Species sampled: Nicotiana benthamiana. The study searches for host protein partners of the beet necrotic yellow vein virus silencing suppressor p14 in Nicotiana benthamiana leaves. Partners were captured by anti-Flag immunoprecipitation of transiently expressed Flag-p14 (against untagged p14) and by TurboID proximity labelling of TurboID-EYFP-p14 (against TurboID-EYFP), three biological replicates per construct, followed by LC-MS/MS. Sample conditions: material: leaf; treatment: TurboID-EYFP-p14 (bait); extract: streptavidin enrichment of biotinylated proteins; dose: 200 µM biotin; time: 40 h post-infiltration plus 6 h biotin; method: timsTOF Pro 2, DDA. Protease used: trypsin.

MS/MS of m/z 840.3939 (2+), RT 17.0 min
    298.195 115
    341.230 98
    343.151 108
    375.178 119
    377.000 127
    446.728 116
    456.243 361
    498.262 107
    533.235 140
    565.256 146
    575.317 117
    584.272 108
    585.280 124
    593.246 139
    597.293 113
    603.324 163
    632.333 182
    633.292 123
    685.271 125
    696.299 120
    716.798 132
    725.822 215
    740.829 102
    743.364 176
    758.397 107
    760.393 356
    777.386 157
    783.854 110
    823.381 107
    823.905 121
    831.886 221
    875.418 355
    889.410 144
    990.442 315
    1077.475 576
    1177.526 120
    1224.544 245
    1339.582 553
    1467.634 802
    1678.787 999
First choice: GLVADFSDDQQDITR, probability 0.99
PTMs: none; Monoisotopic mass: 1678.7798 Da; Explained intensity: 39%; Bond coverage: 7 of 14; Protein match: Ribulose bisphosphate carboxylase/oxygenase activase, chloroplastic (LOC107802027, A0A1S4AW82); Precursor neutral mass: 1678.773 Da
Interpreted peaks:
- b_5, 456.243
- y_5, 632.333
- y_6-NH3, 743.364
- y_6, 760.393
- precursor-NH3++, 831.886
- y_7, 875.418
- y_8, 990.442
- y_9, 1077.475
- y_10, 1224.544
- y_11, 1339.582